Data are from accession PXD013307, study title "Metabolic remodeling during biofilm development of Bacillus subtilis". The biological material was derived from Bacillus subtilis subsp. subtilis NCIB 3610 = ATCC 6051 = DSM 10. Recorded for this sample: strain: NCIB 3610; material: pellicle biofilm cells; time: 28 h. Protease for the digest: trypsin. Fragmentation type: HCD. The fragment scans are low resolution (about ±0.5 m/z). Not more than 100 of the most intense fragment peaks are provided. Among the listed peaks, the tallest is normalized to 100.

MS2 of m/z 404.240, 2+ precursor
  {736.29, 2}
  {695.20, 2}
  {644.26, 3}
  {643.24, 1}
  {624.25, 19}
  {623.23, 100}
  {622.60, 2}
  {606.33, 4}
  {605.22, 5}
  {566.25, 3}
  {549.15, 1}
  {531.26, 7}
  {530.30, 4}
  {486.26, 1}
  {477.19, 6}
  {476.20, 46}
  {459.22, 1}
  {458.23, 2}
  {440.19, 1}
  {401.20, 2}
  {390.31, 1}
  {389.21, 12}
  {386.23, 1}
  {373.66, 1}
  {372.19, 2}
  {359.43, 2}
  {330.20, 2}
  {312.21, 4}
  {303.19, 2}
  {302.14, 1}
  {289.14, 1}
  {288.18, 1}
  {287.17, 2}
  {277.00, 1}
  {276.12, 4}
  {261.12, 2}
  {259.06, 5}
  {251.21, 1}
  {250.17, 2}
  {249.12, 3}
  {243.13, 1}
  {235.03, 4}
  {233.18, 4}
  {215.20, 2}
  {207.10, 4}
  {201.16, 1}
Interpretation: ALFSLTR
Certainty: confident, 99%
Calculated mass: 806.4650 Da
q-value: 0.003
From protein: Response regulator aspartate phosphatase B (rapB, P70962)
Location: 262-268
Organism: Bacillus subtilis
Residues whose order the peaks leave open: T6-R7
Annotated peaks: 276.12 y2, 389.21 y3, 476.20 y4, 623.23 y5, 312.21 y5 2+, 736.29 y6, 259.06 y2-NH3, 458.23 y4-H2O, 390.31 y3 isotope, 477.19 y4 isotope, 624.25 y5 isotope